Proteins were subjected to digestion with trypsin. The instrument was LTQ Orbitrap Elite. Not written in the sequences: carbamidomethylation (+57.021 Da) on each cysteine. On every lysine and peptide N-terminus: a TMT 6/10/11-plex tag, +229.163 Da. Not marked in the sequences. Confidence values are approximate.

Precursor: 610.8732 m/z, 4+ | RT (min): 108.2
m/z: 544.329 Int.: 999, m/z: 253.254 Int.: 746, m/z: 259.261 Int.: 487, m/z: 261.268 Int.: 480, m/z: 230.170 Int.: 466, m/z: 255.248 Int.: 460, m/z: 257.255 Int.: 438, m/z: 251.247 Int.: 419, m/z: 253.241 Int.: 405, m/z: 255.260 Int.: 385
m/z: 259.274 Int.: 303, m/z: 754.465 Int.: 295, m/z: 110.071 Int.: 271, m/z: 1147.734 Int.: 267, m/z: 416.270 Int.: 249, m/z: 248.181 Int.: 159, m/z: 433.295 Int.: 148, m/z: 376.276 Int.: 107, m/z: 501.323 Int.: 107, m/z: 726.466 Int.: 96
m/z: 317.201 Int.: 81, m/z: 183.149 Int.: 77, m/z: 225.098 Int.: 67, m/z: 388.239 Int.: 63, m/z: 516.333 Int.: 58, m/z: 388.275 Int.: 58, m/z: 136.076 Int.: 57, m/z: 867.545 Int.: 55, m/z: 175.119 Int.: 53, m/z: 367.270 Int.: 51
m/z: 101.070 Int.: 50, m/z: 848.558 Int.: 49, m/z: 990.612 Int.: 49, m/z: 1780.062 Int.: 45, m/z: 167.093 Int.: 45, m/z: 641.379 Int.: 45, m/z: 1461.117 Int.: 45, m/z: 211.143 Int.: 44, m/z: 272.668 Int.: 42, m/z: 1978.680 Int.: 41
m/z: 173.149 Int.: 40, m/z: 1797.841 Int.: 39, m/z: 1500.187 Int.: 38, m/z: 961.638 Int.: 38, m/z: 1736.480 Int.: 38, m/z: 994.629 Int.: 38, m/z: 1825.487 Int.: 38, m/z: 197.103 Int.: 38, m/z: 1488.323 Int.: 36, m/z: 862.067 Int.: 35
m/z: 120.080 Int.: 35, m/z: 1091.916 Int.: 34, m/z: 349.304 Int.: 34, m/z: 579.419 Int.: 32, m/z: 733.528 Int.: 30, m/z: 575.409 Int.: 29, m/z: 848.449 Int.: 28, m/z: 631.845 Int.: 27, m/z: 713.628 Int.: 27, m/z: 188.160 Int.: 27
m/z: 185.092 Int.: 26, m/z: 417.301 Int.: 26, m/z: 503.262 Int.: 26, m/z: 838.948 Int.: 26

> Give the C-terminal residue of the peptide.
K, that is, lysine.

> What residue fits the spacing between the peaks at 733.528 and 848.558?
The match is aspartate (D): gap 115.030, residue mass 115.027.

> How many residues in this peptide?
16 residues in total.

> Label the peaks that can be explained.
* 376.276 = y1 +K
* 733.528 = y2 +K
* 367.270 = y2++
* 848.558 = y3 +D
* 961.638 = y4 +L
* 1147.734 = y6 +SV
* 317.201 = b1 +S
* 416.270 = b2 +V
* 544.329 = b3 +Q
* 641.379 = b4 +P
* 754.465 = b5 +L
* 867.545 = b6 +L
* 388.275 = a2
* 516.333 = a3
* 726.466 = a5
* 101.070 = immonium Q
* 110.071 = immonium H
* 230.170 = tag ion

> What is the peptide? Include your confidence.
{"SVQPLLTTSHSVLDKK": "confident, 99%"}

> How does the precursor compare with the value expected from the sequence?
Calc. m/z 610.8740, error -1.3 ppm.

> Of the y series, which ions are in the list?
y1, y2, y3, y4 and y6.